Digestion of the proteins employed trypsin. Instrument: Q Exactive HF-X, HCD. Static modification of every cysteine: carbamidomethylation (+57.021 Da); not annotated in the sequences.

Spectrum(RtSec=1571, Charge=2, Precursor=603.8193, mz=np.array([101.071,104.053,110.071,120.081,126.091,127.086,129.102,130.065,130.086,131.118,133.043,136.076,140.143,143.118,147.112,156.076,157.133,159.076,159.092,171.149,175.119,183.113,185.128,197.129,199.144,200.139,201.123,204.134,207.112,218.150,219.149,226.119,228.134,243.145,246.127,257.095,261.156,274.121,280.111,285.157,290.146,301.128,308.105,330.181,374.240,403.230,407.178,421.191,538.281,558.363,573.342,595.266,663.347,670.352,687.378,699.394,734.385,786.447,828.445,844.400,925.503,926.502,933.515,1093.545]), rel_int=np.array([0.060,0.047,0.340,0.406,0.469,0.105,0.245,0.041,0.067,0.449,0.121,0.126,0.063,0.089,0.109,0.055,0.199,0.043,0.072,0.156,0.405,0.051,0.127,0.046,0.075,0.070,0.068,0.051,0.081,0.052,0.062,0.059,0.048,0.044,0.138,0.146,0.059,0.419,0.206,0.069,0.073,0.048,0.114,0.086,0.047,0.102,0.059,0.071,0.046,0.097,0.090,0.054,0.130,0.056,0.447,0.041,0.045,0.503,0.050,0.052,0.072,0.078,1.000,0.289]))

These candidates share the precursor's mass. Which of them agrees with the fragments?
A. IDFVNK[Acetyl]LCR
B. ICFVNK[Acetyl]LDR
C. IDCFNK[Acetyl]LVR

The answer is B, ICFVNK[Acetyl]LDR.

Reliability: almost certain, 99%
Fragment matches: F immonium (120.081) | K(ac)-17 immonium (126.091) | C(cam) immonium (133.043) | K(ac) immonium (143.118) | y1 (175.119) | a2 (246.127) | b2 (274.121) | internal CF-28 (280.111) | internal NK[Acetyl] (285.157) | y2 (290.146) | internal CF (308.105) | y3 (403.230) | b3 (421.191) | y5-17 (670.352) | y5 (687.378) | y6 (786.447) | y7 (933.515) | y8 (1093.545)